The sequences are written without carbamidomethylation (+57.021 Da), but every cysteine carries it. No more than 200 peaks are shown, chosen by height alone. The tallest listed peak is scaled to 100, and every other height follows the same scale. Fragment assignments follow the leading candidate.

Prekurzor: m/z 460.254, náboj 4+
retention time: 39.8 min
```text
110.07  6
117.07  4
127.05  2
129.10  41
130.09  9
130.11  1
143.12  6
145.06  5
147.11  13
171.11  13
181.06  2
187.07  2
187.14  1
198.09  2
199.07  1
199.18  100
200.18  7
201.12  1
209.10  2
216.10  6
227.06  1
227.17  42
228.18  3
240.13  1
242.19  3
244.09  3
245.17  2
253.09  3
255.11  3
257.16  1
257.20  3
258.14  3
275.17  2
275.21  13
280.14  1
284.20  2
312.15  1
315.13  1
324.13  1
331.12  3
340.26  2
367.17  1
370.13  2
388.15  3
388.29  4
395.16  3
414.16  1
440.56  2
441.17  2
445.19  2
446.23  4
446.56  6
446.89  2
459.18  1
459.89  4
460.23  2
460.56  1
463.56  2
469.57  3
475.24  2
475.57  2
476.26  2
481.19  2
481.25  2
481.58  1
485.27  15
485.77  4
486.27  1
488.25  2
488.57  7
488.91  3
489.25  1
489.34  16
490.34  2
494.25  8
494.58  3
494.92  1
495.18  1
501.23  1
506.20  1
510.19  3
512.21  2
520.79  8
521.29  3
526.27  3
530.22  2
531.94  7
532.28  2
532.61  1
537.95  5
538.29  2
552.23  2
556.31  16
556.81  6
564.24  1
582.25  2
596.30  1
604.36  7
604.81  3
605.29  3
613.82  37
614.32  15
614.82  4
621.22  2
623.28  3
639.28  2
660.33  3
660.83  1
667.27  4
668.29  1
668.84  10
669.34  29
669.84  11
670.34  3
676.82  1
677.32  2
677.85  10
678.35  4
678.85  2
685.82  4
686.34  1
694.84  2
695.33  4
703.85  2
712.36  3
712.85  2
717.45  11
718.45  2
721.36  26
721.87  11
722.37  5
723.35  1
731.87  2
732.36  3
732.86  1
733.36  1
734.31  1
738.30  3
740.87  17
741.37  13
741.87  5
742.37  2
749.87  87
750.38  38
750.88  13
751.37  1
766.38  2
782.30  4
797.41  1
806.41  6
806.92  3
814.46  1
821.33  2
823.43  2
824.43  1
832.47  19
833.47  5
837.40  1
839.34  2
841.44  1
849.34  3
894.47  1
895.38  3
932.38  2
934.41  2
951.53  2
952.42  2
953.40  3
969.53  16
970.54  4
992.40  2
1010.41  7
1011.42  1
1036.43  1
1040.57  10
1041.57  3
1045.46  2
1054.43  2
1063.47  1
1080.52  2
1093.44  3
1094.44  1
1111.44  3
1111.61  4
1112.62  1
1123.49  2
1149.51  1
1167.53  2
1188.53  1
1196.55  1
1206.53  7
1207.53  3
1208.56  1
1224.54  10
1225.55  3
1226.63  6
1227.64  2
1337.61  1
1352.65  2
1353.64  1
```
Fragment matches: 147.11 y1 +K, 275.21 y2 +K, 388.29 y3 +L, 489.34 y4 +T, 245.17 y4(2+), 604.36 y5 +D, 717.45 y6 +L, 832.47 y7 +D, 969.53 y8 +H, 485.27 y8(2+), 1040.57 y9 +A, 520.79 y9(2+), 1111.61 y10 +A, 556.31 y10(2+), 1226.63 y11 +D, 613.82 y11(2+), 677.85 y12(2+) +Q, 721.36 y13(2+) +S, 749.87 y14(2+) +G, 806.41 y15(2+) +L, 537.95 y15(3+), 227.17 b2 +LL, 340.26 b3 +L, 129.10 y1-H2O, 130.09 y1-NH3, 257.20 y2-H2O, 814.46 y7-H2O, 951.53 y8-H2O, 476.26 y8-H2O(2+), 604.81 y11-H2O(2+), 668.84 y12-H2O(2+), 669.34 y12-NH3(2+), 712.36 y13-H2O(2+), 740.87 y14-H2O(2+), 797.41 y15-H2O(2+), 199.18 a2, 117.07 internal-GS-CO, 127.05 internal-GS-H2O, 143.12 internal-LG-CO, 145.06 internal-GS, 171.11 internal-LG, 187.07 internal-DA, 198.09 internal-SQ-H2O, 209.10 internal-AH, 216.10 internal-SQ, 240.13 internal-LGS-H2O, 242.19 internal-LK, 244.09 internal-QD, 253.09 internal-HD, 258.14 internal-LGS, 280.14 internal-AAH, 284.20 internal-LLG, 315.13 internal-QDA, 324.13 internal-AHD, 331.12 internal-SQD, 388.15 internal-GSQD, 395.16 internal-DAAH, 445.19 internal-DLDT, 110.07 imm(H), 130.11 y1-H2O M+1, 200.18 a2 M+1, 228.18 b2 M+1, 485.77 y8(2+) M+1, 486.27 y8(2+) M+2, 490.34 y4 M+1, 521.29 y9(2+) M+1, 556.81 y10(2+) M+1, 614.32 y11(2+) M+1, 614.82 y11(2+) M+2, 669.84 y12-NH3(2+) M+1, 670.34 y12-NH3(2+) M+2, 678.35 y12(2+) M+1, 678.85 y12(2+) M+2, 718.45 y6 M+1, 721.87 y13(2+) M+1, 722.37 y13(2+) M+2, 741.37 y14-H2O(2+) M+1, 741.87 y14-H2O(2+) M+2, 742.37 y14-H2O(2+) M+3, 750.38 y14(2+) M+1, 750.88 y14(2+) M+2, 751.37 y14(2+) M+3, 806.92 y15(2+) M+1, 833.47 y7 M+1, 970.54 y8 M+1, 1041.57 y9 M+1, 1112.62 y10 M+1, 1227.64 y11 M+1
Candidates, best first:
  LLLGSQDAAHDLDTLKK: 99%
Modified residues: none; Elemental formula: C80H136N22O27; Theoretical neutral mass: 1836.9945 Da; Backbone bonds with an ion: 15 of 16; Protein match: Dual specificity protein phosphatase 19 (DUSP19, Q8WTR2); Protein positions: 73-89; Species: Homo sapiens; Order taken from the database: none

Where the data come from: Sample: Homo sapiens. Fragmentation = HCD.